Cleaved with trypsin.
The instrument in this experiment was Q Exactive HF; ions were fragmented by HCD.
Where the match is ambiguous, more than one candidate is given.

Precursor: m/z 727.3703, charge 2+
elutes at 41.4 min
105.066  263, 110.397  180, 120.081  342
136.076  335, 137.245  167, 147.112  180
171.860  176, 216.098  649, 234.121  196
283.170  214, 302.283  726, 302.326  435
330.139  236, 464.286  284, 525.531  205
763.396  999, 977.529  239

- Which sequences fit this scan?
  - SQNFTIPSDGLFK [99%]

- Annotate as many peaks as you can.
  [(120.08, "Imm-F"), (147.11, "y1"), (216.10, "b2"), (330.14, "b3"), (464.29, "y4"), (763.40, "y7"), (977.53, "y9")]

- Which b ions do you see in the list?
  b2 and b3.

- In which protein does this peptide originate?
  Aminopeptidase (G6F51_002726, A0A9P6YJD6, Rhizopus oryzae), residues 575 to 587.